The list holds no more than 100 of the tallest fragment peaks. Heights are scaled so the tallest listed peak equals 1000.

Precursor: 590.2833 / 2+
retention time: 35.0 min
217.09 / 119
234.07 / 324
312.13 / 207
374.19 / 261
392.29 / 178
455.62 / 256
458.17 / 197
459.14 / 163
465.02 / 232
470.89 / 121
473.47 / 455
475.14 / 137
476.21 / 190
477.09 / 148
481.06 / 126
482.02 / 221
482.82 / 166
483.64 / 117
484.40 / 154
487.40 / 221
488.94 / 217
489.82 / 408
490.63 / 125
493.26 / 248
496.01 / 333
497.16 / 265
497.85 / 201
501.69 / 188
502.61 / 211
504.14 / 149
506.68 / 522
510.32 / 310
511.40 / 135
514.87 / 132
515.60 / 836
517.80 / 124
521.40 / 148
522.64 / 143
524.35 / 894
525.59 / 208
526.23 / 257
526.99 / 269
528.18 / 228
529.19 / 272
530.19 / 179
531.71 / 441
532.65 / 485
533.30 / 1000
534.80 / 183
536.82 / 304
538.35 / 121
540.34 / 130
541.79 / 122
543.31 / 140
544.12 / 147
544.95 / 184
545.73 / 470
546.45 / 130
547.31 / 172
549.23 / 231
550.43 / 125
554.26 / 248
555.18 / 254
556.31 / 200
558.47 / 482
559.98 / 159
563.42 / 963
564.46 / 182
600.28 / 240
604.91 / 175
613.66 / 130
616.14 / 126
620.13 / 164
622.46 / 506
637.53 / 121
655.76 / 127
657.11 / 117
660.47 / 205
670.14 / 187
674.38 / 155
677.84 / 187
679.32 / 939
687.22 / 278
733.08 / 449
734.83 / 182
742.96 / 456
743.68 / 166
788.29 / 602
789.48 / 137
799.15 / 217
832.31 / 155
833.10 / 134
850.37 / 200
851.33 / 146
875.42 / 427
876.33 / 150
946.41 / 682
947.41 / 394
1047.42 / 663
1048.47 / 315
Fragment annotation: 234.07 is y2, 493.26 is y5, 850.37 is y8, 532.65 is y10²⁺, 217.09 is b2, 600.28 is b5, 687.22 is b6, 788.29 is b7, 875.42 is b8, 946.41 is b9, 1047.42 is b10, 475.14 is y5-H2O, 832.31 is y8-H2O, 312.13 is b3-H2O, 789.48 is b7 iso1, 876.33 is b8 iso1, 947.41 is b9 iso1, 1048.47 is b10 iso1
Top hit: DTINRSTSATN 99%
Molecular formula: C45H78N16O21
Monoisotopic mass: 1178.5527 Da
Precursor mass error: -0.6 ppm
Bond coverage: 9 of 10
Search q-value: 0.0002
Source protein: Large ribosomal subunit protein uL3m (mrpl9, Q9P6P6)
Organism: Schizosaccharomyces pombe
Neutral mass: 1178.552 Da

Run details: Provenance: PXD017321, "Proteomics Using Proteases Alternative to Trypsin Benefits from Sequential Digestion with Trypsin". The sample was obtained from Schizosaccharomyces pombe OY26. Experimental condition: strain: oy26; material: whole cell lysate; extract: in-gel digest with AspN. For digestion, Asp-N was used. MS/MS on LTQ Orbitrap Elite, fragmentation by CID. Fragment m/z values are accurate only to about 0.5.